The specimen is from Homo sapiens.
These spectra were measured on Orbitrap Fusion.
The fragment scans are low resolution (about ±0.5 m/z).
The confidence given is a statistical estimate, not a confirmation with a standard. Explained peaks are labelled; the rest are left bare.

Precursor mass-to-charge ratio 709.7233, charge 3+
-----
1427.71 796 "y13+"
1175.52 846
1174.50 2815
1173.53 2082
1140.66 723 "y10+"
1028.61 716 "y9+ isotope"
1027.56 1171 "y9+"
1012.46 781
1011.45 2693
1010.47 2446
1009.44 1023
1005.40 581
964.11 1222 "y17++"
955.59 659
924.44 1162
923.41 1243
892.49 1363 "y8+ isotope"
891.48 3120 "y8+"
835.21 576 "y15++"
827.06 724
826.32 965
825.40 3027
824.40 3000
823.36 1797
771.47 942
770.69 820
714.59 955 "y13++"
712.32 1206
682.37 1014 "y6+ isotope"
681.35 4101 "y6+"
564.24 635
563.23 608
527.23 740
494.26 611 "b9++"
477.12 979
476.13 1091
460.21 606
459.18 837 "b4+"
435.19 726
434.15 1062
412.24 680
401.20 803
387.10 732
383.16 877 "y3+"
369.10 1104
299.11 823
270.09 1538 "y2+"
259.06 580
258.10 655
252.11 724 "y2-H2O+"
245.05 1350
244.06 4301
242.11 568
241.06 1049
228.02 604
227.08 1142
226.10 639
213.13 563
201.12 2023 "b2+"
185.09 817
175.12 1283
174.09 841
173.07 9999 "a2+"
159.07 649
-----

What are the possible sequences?
SIEEQLGTEIK[Label:13C(6)15N(2)]PIPSNIDK[Label:13C(6)15N(2)], probability 99%

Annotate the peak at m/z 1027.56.
The ion at m/z 1027.56 is y9+, corresponding to the last 9 residues (KPIPSNIDK), charge 1+.

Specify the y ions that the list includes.
y2, y3, y6, y8, y9, y10, y13, y15 and y17.

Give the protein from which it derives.
Probable ATP-dependent RNA helicase DDX6 (DDX6, P26196), residues 448 to 466.